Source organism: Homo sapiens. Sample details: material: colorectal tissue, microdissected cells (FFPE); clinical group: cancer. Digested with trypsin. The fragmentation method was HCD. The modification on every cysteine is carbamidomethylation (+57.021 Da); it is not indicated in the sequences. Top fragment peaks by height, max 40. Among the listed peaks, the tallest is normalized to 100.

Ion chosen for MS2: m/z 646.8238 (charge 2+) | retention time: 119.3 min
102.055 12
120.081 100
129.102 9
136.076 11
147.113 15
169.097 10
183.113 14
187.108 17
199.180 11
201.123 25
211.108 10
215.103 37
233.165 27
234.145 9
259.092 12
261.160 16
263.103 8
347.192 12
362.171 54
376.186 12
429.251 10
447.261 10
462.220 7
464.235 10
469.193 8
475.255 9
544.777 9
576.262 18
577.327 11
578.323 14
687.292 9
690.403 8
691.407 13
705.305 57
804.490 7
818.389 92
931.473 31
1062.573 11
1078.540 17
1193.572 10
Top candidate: VDFLIENDAEK (99%)
Theoretical neutral mass: 1291.6296 Da
Share of listed intensity explained: 74%
Protein match: Harmonin (USH1C, Q9Y6N9)
Protein positions: 13-23
Measured neutral mass: 1291.633 Da
Peaks accounted for:
102.055 12 immonium E
120.081 100 immonium F
129.102 9 y1-H2O
136.076 11 unknown
147.113 15 y1
169.097 10 unknown
183.113 14 unknown
187.108 17 a2
199.180 11 unknown
201.123 25 unknown
211.108 10 unknown
215.103 37 b2
233.165 27 int(FL-CO)
234.145 9 unknown
259.092 12 unknown
261.160 16 int(FL)
263.103 8 int(DF)
347.192 12 y3
362.171 54 b3
376.186 12 int(DFL)
429.251 10 unknown
447.261 10 a4
462.220 7 y4
464.235 10 unknown
469.193 8 unknown
475.255 9 b4
544.777 9 unknown
576.262 18 y5
577.327 11 unknown
578.323 14 unknown
687.292 9 y6-H2O
690.403 8 unknown
691.407 13 unknown
705.305 57 y6
804.490 7 unknown
818.389 92 y7
931.473 31 y8
1062.573 11 unknown
1078.540 17 y9
1193.572 10 y10